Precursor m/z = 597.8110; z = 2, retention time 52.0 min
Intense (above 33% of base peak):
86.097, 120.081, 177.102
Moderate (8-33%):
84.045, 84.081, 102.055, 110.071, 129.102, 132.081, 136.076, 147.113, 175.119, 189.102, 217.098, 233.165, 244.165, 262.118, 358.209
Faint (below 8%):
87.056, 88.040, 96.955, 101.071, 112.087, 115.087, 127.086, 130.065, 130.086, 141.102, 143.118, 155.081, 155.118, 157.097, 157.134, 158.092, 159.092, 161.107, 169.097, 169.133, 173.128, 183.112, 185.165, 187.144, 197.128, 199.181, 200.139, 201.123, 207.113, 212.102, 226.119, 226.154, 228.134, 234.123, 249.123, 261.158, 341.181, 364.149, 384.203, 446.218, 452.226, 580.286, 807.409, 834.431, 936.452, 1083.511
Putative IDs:
1. [+57.0215]-FGVTDFINPK	medium, 70%
Annotated peaks:
- 84.081: immonium K-NH3
- 86.097: immonium L/I
- 87.056: immonium N
- 88.040: immonium D
- 120.081: immonium F
- 129.102: y1-H2O
- 130.086: y1-NH3
- 147.113: y1
- 157.097: internal-GV
- 173.128: internal-VT-CO
- 177.102: a1
- 183.112: internal-VT-H2O
- 200.139: internal-IN-CO
- 201.123: internal-VT
- 212.102: internal-NP
- 226.154: y2-H2O
- 228.134: internal-IN
- 233.165: internal-FI-CO
- 234.123: a2
- 244.165: y2
- 261.158: internal-FI
- 262.118: b2
- 341.181: y3-NH3
- 358.209: y3
- 364.149: internal-TDF
- 834.431: y7

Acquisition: The proteins had been digested by trypsin. The experiment used HCD for fragmentation.